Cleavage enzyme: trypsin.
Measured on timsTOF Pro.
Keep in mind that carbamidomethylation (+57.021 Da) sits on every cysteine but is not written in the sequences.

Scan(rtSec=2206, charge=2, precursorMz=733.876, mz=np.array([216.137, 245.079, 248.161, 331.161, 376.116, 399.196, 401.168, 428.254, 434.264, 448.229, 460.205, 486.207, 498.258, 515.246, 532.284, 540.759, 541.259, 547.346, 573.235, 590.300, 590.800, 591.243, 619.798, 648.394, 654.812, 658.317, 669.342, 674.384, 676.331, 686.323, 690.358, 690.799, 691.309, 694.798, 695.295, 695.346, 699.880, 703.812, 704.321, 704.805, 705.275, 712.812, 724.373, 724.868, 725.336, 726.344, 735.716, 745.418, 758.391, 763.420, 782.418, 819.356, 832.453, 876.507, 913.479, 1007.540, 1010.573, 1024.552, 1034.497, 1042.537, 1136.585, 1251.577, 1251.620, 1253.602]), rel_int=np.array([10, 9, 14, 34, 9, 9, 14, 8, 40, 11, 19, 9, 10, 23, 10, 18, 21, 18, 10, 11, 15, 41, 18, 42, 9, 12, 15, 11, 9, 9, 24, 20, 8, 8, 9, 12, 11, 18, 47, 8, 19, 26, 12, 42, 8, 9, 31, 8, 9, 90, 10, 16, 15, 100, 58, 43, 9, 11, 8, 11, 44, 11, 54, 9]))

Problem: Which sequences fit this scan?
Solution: SKDEMIDTISVTK (99%)

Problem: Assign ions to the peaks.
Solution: 216.137 = b_2, 245.079 = int DE, 248.161 = y_2, 331.161 = b_3, 376.116 = int DEM, 434.264 = y_4, 460.205 = b_4, 547.346 = y_5, 573.235 = b_5-H2O, 591.243 = b_5, 648.394 = y_6, 676.331 = a_6, 686.323 = b_6-H2O, 690.358 = y_12(2+), 704.321 = b_6, 724.868 = parent-H2O(2+), 745.418 = y_7-H2O, 763.420 = y_7, 819.356 = b_7, 876.507 = y_8, 1007.540 = y_9, 1136.585 = y_10, 1251.620 = y_11